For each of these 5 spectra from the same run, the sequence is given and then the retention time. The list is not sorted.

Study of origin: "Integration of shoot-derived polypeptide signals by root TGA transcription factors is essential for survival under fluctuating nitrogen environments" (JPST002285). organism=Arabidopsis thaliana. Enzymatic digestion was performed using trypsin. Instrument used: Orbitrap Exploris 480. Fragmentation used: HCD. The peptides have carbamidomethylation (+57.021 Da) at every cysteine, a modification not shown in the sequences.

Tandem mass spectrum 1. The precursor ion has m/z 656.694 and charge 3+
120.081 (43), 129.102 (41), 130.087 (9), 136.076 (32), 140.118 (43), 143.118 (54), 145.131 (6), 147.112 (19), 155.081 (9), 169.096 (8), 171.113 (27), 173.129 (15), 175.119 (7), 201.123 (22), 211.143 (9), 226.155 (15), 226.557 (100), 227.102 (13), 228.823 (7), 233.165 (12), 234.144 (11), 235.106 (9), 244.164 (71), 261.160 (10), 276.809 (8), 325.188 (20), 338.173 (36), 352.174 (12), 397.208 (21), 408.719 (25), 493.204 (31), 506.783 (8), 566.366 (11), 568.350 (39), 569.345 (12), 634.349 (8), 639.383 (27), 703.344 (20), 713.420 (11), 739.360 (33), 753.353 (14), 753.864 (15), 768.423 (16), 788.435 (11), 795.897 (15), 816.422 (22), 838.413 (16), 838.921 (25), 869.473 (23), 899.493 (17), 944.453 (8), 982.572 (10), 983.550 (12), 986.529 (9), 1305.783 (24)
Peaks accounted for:
147.112: y1
244.164: y2
568.350: y5
639.383: y6
768.423: y7
869.473: y8
1305.783: y12
899.493: y16++
171.113: b2
397.208: b4
986.529: b9
129.102: y1-H2O
130.087: y1-NH3
226.155: y2-H2O
143.118: a2
325.188: internal PLN
493.204: internal PEEH
703.344: internal PEEHPI
Candidates: {"VAPEEHPILLTEAPLNPK": "near certain"}
RT (min): 57.3

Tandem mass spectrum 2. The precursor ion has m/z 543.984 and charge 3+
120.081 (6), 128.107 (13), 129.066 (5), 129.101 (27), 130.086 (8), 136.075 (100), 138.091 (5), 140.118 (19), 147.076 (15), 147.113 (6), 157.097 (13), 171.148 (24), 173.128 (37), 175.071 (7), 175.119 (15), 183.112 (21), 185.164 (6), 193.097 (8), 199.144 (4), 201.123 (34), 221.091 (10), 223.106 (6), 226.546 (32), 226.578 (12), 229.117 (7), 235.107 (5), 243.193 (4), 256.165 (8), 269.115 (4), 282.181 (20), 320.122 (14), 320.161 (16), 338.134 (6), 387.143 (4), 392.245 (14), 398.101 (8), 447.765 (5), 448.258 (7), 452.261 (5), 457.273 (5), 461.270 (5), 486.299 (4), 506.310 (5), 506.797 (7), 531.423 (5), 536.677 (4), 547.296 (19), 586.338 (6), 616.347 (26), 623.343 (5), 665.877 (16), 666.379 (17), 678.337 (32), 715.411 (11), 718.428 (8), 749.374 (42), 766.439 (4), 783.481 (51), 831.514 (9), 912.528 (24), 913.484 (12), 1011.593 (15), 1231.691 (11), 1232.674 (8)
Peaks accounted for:
175.119: y1
783.481: y7
392.245: y7++
912.528: y8
1011.593: y9
1231.691: y11
616.347: y11++
665.877: y12++
715.411: y13++
201.123: b2
447.765: y8-H2O++
448.258: y8-NH3++
183.112: b2-H2O
282.181: b3-H2O
173.128: a2
129.101: internal VG-CO
157.097: internal VG
171.148: internal VV-CO
193.097: internal GY-CO
199.144: internal VV
221.091: internal GY
229.117: internal VE
256.165: internal VVG
320.161: internal VGY
136.075: imm. Y
666.379: y12++ isotope
Candidates: {"VTVVGYVEPNKVVAR": "near certain"}
RT (min): 44.2

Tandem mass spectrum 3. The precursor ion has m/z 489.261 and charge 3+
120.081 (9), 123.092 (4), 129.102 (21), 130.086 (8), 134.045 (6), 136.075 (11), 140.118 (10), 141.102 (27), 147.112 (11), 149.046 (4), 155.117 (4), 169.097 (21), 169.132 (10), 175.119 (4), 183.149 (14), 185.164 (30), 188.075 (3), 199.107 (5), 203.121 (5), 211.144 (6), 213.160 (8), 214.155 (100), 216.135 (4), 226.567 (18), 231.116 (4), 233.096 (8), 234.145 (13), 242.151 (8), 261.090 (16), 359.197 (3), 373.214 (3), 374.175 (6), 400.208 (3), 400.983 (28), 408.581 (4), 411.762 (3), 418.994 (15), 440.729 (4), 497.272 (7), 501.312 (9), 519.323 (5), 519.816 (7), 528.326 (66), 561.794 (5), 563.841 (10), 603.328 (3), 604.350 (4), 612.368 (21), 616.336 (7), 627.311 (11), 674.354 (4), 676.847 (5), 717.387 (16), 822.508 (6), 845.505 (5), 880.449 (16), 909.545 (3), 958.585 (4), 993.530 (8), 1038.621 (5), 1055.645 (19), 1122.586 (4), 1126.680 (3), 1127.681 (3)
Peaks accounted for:
175.119: y1
373.214: y3
501.312: y4
616.336: y5
717.387: y6
359.197: y6++
880.449: y7
440.729: y7++
993.530: y8
497.272: y8++
1122.586: y9
561.794: y9++
627.311: y10++
676.847: y11++
213.160: b2
185.164: a2
374.175: internal MEL
136.075: imm. Y
Candidates: {"IVMELYTDKTPR": "near certain"}
RT (min): 41.4

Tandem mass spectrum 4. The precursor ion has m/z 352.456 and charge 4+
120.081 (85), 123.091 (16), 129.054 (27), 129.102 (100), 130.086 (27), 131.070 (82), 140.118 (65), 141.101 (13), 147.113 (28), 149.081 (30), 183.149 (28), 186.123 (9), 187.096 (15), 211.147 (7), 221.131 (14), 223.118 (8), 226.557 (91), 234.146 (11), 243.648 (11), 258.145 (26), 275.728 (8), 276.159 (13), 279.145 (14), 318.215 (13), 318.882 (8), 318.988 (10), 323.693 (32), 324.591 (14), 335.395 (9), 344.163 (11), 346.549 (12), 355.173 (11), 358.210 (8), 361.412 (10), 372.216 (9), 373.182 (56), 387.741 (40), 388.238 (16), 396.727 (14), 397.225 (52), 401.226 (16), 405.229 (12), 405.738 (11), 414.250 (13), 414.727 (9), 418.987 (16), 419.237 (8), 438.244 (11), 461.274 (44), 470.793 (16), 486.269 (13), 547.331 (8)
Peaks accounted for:
147.113: y1
547.331: y4
387.741: y6++
461.274: y7++
373.182: b3
187.096: b3++
486.269: b4
129.102: y1-H2O
130.086: y1-NH3
355.173: b3-H2O
401.226: internal RPF
120.081: imm. F
Candidates: {"TRDLFARPFRK": "near certain"}
RT (min): 21.9

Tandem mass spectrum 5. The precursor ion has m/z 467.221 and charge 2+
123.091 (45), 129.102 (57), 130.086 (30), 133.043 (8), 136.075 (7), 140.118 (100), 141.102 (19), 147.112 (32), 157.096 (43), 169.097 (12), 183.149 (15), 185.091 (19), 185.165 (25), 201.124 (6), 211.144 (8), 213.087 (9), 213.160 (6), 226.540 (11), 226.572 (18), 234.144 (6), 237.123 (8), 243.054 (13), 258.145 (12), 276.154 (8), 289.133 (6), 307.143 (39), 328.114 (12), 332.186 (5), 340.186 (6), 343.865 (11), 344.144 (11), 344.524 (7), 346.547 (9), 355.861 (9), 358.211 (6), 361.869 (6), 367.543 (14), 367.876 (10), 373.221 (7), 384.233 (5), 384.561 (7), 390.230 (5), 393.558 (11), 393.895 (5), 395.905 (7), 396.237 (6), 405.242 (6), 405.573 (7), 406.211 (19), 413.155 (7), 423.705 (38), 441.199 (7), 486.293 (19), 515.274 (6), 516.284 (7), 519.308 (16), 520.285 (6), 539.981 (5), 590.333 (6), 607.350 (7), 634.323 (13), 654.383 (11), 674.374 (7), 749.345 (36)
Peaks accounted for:
147.112: y1
307.143: y2
406.211: y3
634.323: y5
749.345: y6
423.705: y7++
185.091: b2
129.102: y1-H2O
130.086: y1-NH3
289.133: y2-H2O
157.096: a2
328.114: internal PDD
344.144: internal DDI
441.199: internal PDDI
133.043: imm. C(cam)
Candidates: {"SPDDIVCK": "near certain"}
RT (min): 19.1